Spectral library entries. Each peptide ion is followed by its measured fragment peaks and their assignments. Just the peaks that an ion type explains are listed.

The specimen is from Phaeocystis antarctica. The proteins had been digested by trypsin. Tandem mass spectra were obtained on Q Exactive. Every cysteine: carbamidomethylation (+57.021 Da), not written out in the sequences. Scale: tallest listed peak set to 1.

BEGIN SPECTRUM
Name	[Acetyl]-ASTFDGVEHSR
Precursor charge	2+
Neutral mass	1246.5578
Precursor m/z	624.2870
|| mass/charge || Relative intensity || label ||
|| 102.055 || 0.329 || imm E ||
|| 110.072 || 0.271 || imm H ||
|| 114.055 || 0.252 || b1 ||
|| 120.081 || 0.625 || imm F ||
|| 175.119 || 0.526 || y1 ||
|| 183.077 || 0.251 || b2-H2O ||
|| 201.086 || 0.284 || b2 ||
|| 262.149 || 0.271 || y2 ||
|| 284.123 || 0.909 || b3-H2O ||
|| 342.673 || 0.158 || y6^2 ||
|| 399.210 || 0.386 || y3 ||
|| 528.253 || 0.400 || y4 ||
|| 627.313 || 0.151 || y5 ||
|| 684.343 || 0.951 || y6 ||
|| 799.367 || 1.000 || y7 ||
|| 946.433 || 0.588 || y8 ||
END SPECTRUM
Posterior probability: 99%